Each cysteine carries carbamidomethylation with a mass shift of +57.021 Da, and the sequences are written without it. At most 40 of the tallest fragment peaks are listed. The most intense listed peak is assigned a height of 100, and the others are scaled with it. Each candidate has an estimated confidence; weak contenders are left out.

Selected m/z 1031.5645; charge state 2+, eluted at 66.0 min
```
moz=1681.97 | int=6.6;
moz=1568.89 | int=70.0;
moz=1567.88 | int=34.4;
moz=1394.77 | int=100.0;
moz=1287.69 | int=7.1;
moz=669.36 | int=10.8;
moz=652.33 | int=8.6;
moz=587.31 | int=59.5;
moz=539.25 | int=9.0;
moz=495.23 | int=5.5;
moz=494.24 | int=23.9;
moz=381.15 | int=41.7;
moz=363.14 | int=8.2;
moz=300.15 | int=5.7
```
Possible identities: {"AGHDLRLGQVVSNLIENAR": "possible, 60%", "none of these": "possible, 40%"}
Annotation: 1568.89 = y14+, 1681.97 = y15+, 381.15 = b4+, 494.24 = b5+, 1394.77 = y13-H2O+, 363.14 = b4-H2O+

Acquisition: The origin of the sample is Brucella abortus. Experimental condition: strain: 104-M; material: cells. Proteins were cut into peptides with trypsin. Note that the instrument was Q Exactive.